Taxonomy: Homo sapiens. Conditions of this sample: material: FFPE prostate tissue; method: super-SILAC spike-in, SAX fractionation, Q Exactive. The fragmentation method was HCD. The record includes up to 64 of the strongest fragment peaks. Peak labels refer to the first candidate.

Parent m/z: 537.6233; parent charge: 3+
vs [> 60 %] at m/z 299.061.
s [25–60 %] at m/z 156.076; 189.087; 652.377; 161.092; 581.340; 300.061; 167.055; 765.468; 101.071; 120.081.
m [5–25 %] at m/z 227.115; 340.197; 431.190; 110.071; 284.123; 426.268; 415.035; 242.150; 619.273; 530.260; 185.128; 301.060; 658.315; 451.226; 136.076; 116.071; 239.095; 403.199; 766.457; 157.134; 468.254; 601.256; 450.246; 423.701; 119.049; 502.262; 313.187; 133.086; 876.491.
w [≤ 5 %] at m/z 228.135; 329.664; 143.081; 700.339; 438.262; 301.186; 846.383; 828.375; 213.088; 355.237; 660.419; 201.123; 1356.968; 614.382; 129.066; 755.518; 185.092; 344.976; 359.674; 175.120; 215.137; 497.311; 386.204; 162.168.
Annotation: 156.076 (y1 +H), 227.115 (y2 +A), 340.197 (y3 +L), 468.254 (y4 +Q), 581.340 (y5 +L), 652.377 (y6 +A), 765.468 (y7 +L), 189.087 (b2 +TS), 619.273 (b6), 450.246 (y4-H2O), 451.226 (y4-NH3), 876.491 (y8-NH3), 601.256 (b6-H2O), 161.092 (a2), 157.134 (internal LA-CO), 185.092 (internal SP), 185.128 (internal LA), 213.088 (internal PD), 228.135 (internal VQ), 242.150 (internal QL), 284.123 (internal PDA), 313.187 (internal QLA), 426.268 (internal QLAL), 431.190 (internal PDAF), 530.260 (internal PDAFV), 658.315 (internal PDAFVQ), 101.071 (immonium Q), 110.071 (immonium H), 120.081 (immonium F)
Peptide candidates: {"TSPDAFVQLALQLAH": "confident"}
PTMs: none
Elemental formula: C73H115N19O22
Calculated mass: 1609.8464 Da
Precursor mass error: +1.0 ppm
Residues the ladder does not order: T1-S2, P3-F6, V7-Q8